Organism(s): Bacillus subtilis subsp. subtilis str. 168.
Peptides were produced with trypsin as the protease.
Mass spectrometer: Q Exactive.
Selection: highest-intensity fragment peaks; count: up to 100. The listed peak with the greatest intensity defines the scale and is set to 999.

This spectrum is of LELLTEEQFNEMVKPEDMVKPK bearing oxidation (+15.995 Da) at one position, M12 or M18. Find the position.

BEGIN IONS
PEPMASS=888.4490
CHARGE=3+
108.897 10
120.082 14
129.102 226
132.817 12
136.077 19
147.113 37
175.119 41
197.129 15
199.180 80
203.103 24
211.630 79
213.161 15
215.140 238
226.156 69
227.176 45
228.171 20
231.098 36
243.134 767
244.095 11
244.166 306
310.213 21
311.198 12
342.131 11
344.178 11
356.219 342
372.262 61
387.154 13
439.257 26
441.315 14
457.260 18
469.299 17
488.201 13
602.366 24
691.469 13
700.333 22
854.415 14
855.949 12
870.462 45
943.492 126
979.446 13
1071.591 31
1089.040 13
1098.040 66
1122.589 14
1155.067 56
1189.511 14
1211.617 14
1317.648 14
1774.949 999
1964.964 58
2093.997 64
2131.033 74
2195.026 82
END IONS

What is seen for y(5) at 602.366, y(8) at 943.492 and y(9) at 1071.591 fits M12 and does not fit M18. Localized to M12: LELLTEEQFNEM[Oxidation]VKPEDMVKPK.

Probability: 99%
Assigned peaks:
243.13,b(2)
356.22,b(3)
244.17,y(2)
215.14,a(2)
129.10,y(1)-H2O
943.49,y(8)
2195.03,y(18)
199.18,internal-LL-CO
2131.03,y(18)-CH4SO
226.16,y(2)-H2O
1098.04,y(18)++
2094.00,y(17)
372.26,y(3)
1964.96,y(16)
227.18,internal-LL
147.11,y(1)
231.10,internal-TE
1071.59,y(9)
602.37,y(5)
203.10,internal-TE-CO
700.33,internal-PEDMVK
228.17,internal-VK
469.30,b(4)
120.08,immonium F
387.15,internal-EEQ
488.20,internal-TEEQ
244.10,internal-NE
342.13,internal-PED